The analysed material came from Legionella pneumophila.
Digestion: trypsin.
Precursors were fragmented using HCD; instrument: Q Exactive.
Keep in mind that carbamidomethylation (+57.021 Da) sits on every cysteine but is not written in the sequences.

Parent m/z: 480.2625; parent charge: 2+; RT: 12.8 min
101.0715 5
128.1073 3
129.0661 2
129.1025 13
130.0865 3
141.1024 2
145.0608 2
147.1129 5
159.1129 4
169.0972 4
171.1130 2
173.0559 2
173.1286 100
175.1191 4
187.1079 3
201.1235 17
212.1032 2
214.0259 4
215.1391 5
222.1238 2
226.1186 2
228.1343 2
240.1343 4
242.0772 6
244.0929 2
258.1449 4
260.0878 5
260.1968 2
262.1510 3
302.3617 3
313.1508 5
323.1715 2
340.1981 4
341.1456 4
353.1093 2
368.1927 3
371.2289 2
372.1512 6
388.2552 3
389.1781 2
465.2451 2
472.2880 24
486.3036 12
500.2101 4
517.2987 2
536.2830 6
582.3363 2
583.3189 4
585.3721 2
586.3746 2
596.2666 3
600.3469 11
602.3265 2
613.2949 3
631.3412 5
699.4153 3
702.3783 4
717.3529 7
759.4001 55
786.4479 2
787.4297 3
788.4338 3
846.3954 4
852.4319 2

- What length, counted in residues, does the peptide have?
  The peptide has 9 residues.

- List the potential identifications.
  SLGANEQIK
Match probability: 99%

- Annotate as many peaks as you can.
  * 173.13 = a2
* 759.40 = y7
* 201.12 = b2
* 129.10 = y1-18
* 372.15 = int NEQ
* 147.11 = y1
* 101.07 = Imm-Q
* 631.34 = y5
* 258.14 = b3
* 702.38 = y6
* 240.13 = b3-18
* 388.26 = y3
* 130.09 = y1-17
* 517.30 = y4
* 371.23 = y3-17
* 171.11 = int LG
* 129.07 = int GA
* 260.20 = y2
* 244.09 = int NE

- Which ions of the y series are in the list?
  y1, y2, y3, y4, y5, y6 and y7.